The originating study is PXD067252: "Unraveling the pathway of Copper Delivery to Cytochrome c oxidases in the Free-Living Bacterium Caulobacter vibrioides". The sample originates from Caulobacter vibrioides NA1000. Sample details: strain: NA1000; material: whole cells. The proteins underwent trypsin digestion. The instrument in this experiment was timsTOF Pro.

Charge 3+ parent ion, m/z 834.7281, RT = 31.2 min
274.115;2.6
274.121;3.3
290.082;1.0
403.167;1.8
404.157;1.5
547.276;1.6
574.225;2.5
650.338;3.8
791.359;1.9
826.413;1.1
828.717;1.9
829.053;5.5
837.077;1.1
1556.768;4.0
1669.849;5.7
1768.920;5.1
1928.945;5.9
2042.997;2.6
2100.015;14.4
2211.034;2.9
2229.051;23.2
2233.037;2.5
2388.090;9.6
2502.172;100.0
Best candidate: LC(cam)EGNC(cam)VIEQSGHGTVTIGSVER
Match confidence: strong
Other possibilities: none in contention
Modified residues: carbamidomethylation on C2 and carbamidomethylation on C6
Molecular formula: C101H168N32O38S2
Precursor error: -0.6 ppm
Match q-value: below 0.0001
Measured neutral mass: 2501.162 Da
Residues the ladder does not order: L1-C2, E9-Q10, S11-I18, G19-R23
Peak labels: {"2502.172": "p", "2229.051": "y21", "2100.015": "y20", "1928.945": "y18", "1669.849": "y16", "829.053": "p-17(3+)", "1768.920": "y17", "1556.768": "y15", "650.338": "y13(2+)", "274.121": "b2", "2211.034": "y21-18", "2042.997": "y19", "574.225": "b5", "828.717": "p-18(3+)", "403.167": "b3", "547.276": "y5", "826.413": "y16-18(2+)", "290.082": "int(C(cam)E)"}